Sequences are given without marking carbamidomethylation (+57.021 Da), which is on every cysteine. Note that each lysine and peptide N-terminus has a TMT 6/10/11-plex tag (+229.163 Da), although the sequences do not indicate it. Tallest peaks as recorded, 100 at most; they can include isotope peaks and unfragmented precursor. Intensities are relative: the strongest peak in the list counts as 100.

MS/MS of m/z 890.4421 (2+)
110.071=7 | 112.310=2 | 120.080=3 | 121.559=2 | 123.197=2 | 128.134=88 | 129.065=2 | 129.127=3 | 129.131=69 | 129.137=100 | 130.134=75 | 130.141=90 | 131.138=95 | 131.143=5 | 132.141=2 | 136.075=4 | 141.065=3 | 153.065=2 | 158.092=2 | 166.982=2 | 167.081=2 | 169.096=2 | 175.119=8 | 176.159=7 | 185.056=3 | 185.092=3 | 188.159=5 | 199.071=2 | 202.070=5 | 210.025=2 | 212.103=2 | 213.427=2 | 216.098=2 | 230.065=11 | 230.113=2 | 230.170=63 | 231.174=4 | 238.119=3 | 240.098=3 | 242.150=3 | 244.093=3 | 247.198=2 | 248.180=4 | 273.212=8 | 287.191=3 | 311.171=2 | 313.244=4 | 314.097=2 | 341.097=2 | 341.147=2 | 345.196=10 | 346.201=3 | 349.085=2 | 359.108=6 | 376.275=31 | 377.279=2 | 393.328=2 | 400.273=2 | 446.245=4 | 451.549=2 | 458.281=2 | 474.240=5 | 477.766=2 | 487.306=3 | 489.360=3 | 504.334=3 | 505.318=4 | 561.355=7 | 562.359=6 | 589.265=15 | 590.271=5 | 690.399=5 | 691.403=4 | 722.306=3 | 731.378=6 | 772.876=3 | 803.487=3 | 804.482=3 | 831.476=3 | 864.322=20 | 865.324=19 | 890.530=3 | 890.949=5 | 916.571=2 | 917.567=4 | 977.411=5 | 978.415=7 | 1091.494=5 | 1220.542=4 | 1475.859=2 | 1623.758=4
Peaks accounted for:
376.275	y1 +K
504.334	y2 +Q
561.355	y3 +G
690.399	y4 +E
803.487	y5 +L
916.571	y6 +L
345.196	b1 +D
474.240	b2 +E
589.265	b3 +D
864.322	b5 +CD
977.411	b6 +L
487.306	y2-NH3
446.245	a2
230.170	cleaved tag
128.134	tag reporter
129.127	tag reporter
129.131	tag reporter
129.137	tag reporter
130.134	tag reporter
130.141	tag reporter
131.138	tag reporter
131.143	tag reporter
132.141	tag reporter isotope
231.174	cleaved tag isotope
346.201	b1 isotope
377.279	y1 isotope
562.359	y3 isotope
590.271	b3 isotope
691.403	y4 isotope
865.324	b5 isotope
Hits:
1) DEDCDLLEGQK - 0.99
Mods: only the fixed ones
Theoretical neutral mass: 1778.8762 Da
Precursor error: -3.7 ppm
Bonds covered: 9 of 10
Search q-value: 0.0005
From protein: Protein odr-4 homolog (ODR4, Q5SWX8)
Organism: Homo sapiens
Neutral mass: 1778.870 Da

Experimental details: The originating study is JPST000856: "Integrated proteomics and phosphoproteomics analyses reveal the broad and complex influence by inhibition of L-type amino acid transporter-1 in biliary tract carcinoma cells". The sample analysed here came from Homo sapiens. Digestion was done with trypsin. Instrument used: Q Exactive.